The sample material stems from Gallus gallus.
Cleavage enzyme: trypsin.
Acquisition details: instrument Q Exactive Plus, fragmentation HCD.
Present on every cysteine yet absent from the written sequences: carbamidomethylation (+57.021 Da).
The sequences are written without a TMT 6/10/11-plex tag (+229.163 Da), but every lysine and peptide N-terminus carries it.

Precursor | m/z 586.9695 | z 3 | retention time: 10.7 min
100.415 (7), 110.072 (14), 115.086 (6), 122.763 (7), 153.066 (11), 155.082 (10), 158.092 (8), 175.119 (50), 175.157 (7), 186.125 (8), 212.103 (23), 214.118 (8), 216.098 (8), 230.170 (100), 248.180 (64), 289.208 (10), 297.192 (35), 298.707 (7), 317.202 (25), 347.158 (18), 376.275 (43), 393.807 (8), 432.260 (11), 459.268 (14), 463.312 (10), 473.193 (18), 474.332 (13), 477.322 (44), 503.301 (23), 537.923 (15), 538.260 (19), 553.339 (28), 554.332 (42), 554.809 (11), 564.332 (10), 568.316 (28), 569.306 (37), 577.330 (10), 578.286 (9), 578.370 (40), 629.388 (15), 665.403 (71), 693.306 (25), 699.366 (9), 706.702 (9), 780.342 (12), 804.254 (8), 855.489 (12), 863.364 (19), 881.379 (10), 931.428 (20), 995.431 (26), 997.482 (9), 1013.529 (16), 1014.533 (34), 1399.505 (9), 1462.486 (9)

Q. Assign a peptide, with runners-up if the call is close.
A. M(ox)SNDSTNVSTTK (confidence 0.99)

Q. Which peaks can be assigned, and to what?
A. 230.170: intact tag, 376.275: y1, 477.322: y2, 578.286: b3, 578.370: y3, 665.403: y4, 693.306: b4, 780.342: b5, 863.364: b6-H2O, 881.379: b6, 931.428: b7-CH4SO, 995.431: b7

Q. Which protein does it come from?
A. RNA-binding protein 47 (RBM47, A0A8V0YMK0), residues 10 to 21.

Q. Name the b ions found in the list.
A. b3, b4, b5, b6 and b7.